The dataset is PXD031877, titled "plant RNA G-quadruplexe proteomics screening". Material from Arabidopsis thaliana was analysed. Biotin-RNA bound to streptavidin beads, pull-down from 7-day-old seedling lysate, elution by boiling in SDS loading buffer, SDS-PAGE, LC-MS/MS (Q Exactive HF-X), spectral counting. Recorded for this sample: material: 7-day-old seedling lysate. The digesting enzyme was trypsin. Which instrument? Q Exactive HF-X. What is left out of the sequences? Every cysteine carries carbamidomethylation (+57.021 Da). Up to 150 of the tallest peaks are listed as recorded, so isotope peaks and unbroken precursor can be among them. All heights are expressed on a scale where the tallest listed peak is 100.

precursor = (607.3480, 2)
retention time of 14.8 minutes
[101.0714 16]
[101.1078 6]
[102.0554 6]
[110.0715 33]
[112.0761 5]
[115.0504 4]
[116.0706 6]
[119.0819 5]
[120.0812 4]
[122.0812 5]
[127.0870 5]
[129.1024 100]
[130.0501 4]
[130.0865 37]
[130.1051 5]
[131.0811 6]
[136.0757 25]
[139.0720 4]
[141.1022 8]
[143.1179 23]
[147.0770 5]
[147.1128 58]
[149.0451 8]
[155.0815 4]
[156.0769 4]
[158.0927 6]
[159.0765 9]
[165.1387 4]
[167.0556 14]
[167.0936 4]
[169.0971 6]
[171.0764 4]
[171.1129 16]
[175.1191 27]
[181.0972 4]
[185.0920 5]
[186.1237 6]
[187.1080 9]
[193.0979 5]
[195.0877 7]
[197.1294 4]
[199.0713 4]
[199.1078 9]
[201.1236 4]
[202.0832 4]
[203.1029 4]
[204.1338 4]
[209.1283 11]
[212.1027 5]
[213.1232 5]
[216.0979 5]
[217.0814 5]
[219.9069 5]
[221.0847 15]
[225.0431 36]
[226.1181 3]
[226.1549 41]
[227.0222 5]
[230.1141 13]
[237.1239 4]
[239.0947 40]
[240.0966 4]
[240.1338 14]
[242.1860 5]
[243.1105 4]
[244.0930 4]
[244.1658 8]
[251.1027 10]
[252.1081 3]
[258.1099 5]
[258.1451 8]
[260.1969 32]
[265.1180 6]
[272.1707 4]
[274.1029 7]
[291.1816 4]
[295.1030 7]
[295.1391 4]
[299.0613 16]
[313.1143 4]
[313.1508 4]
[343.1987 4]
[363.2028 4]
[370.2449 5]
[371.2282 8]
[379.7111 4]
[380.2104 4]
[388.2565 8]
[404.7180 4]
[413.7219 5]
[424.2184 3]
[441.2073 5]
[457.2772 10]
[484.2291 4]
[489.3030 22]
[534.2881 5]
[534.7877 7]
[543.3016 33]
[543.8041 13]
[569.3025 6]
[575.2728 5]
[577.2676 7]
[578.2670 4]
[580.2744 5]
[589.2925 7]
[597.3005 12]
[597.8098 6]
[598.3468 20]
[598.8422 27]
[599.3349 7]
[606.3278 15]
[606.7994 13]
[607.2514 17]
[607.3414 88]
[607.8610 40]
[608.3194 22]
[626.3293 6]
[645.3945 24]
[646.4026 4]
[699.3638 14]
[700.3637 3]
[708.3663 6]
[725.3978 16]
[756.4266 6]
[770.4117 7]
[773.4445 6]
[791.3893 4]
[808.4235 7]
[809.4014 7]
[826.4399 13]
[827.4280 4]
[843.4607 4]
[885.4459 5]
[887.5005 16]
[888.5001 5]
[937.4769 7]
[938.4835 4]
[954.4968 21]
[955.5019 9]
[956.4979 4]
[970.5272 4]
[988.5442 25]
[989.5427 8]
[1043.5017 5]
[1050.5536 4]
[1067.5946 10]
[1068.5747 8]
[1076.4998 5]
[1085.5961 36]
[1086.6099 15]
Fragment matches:
  147.1128 y1
  260.1969 y2
  388.2565 y3
  489.3030 y4
  645.3945 y6
  773.4445 y7
  887.5005 y8
  988.5442 y9
  1085.5961 y10
  543.3016 y10 2+
  226.1549 b2
  569.3025 b5
  626.3293 b6
  725.3978 b7
  363.2028 b7 2+
  826.4399 b8
  413.7219 b8 2+
  954.4968 b9
  1067.5946 b10
  534.2881 b10 2+
  129.1024 y1-H2O
  130.0865 y1-NH3
  242.1860 y2-H2O
  370.2449 y3-H2O
  371.2282 y3-NH3
  756.4266 y7-NH3
  970.5272 y9-H2O
  1068.5747 y10-NH3
  534.7877 y10-NH3 2+
  209.1283 b2-NH3
  424.2184 b4-NH3
  708.3663 b7-NH3
  808.4235 b8-H2O
  404.7180 b8-H2O 2+
  937.4769 b9-NH3
  1050.5536 b10-NH3
  101.1078 a1
  598.3468 precursor-H2O 2+
  598.8422 precursor-NH3 2+
  171.1129 internal PT-CO
  181.0972 internal PT-H2O
  199.1078 internal PT
  201.1236 internal VT
  212.1027 internal TQ-H2O
  216.0979 internal TN
  230.1141 internal TQ
  240.1338 internal GVT-H2O
  243.1105 internal NQ
  258.1451 internal GVT
  295.1391 internal PTN-H2O
  313.1508 internal PTN
  343.1987 internal TQL
  441.2073 internal PTNQ
  597.3005 internal PTNQGV
  101.0714 Q immonium
  130.1051 y1-H2O iso1
  543.8041 y10 2+ iso1
  646.4026 y6 iso1
  888.5001 y8 iso1
  938.4835 b9-NH3 iso1
  955.5019 b9 iso1
  956.4979 b9 iso2
  989.5427 y9 iso1
Hits:
- KPTNQGVTQLK [high, 99%]
Molecular formula: C52H92N16O17
Calculated mass: 1212.6826 Da
Precursor mass error: -1.0 ppm
Intensity explained: 51%
Backbone bonds with an ion: 10 of 10
Neutral mass: 1212.681 Da
Specificity: one end was not made by the enzyme